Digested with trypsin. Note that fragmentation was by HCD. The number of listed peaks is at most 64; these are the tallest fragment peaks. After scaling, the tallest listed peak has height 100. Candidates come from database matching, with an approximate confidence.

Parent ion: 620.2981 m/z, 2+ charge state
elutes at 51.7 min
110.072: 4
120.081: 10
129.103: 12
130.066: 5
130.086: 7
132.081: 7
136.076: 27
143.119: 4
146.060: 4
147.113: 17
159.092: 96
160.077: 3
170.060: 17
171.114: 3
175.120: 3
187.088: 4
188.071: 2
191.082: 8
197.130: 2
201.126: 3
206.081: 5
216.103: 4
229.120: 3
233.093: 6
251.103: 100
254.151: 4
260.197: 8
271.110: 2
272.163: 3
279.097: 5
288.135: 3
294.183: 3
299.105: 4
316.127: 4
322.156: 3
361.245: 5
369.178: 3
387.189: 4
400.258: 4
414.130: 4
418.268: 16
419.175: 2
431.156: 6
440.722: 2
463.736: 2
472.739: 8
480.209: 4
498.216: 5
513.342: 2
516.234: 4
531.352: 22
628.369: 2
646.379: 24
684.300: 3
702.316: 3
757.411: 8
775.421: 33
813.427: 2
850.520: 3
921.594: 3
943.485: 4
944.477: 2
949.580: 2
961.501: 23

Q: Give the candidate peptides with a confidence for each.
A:
  DYWEDIGTIK (confidence 99%)

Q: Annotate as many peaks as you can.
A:
147.113	y1 +K
260.197	y2 +I
361.245	y3 +T
418.268	y4 +G
531.352	y5 +I
646.379	y6 +D
775.421	y7 +E
961.501	y8 +W
279.097	b2 +DY
129.103	y1-H2O
130.086	y1-NH3
400.258	y4-H2O
513.342	y5-H2O
628.369	y6-H2O
757.411	y7-H2O
943.485	y8-H2O
944.477	y8-NH3
472.739	y8-NH3^2
251.103	a2
143.119	internal-IG-CO
171.114	internal-IG
229.120	internal-DI
254.151	internal-IGT-H2O
272.163	internal-IGT
387.189	internal-DIGT
431.156	internal-WED
136.076	Y immonium
159.092	W immonium

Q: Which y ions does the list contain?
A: y1, y2, y3, y4, y5, y6, y7 and y8.

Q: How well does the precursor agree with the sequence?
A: Error -0.2 ppm vs. calculated m/z 620.2982.